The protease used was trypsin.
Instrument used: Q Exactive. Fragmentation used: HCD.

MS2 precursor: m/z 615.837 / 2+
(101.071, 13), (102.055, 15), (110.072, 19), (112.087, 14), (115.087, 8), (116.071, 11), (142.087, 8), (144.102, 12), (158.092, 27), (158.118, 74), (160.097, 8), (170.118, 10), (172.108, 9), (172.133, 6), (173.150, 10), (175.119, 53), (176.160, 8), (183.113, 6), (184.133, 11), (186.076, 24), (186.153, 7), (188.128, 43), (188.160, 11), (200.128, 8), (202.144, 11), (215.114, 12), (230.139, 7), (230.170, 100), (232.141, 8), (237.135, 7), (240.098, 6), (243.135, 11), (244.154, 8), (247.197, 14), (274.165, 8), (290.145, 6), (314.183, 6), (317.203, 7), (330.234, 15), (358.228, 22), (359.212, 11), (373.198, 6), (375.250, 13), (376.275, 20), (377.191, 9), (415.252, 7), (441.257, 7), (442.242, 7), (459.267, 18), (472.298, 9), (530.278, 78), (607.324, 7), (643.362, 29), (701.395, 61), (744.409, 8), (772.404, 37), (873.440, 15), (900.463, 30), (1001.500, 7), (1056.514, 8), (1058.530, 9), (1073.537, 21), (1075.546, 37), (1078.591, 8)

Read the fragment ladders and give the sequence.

Neutral precursor mass: 1229.659 Da, from m/z 615.837 at charge 2+.

y series, read from the C-terminus, beginning at water plus a proton (19.018):
y1 175.119: +156.101 = R
y2 232.141: +57.022 = G
y4 459.267: +227.126 = perhaps A + R, or L/I + N, or Q + V (order unknown)
y6 701.395: +242.128 = perhaps E + L/I (order unknown)
y8 873.440: +172.045 = perhaps D + G (order unknown)
From the final y ion to the full peptide (MH+): 357.23 = Q with the terminal +229.16

b series from the N-terminal end, starting value H+ (1.007):
b1 358.228: +357.221 = Q with the terminal +229.16
b2 415.252: +57.024 = G
b3 530.278: +115.026 = D
b4 643.362: +113.084 = L/I
b5 772.404: +129.042 = E
b6 900.463: +128.059 = Q
Last b ion to MH+ minus water: 312.19 = a mass that would fit R + R

The complement of y 232.141 lies 99.07 from b 900.463: V

Sequence matched: [TMT6plex]-QGDLEQVGR (theoretical mass 1229.657 Da). The ladders do not distinguish L from I.

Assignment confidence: very strong
Labelled peaks: 101.071 (imm. Q); 102.055 (imm. E); 112.087 (imm. R-NH3); 158.092 (y1-NH3); 175.119 (y1); 215.114 (y2-NH3); 230.139 (y4²⁺); 230.170 (intact tag); 232.141 (y2); 314.183 (y3-NH3); 330.234 (a1); 358.228 (b1); 415.252 (b2); 441.257 (y4-H2O); 442.242 (y4-NH3); 459.267 (y4); 530.278 (b3); 607.324 (precursor-NH3²⁺); 643.362 (b4); 701.395 (y6); 744.409 (a5); 772.404 (b5); 873.440 (y8); 900.463 (b6)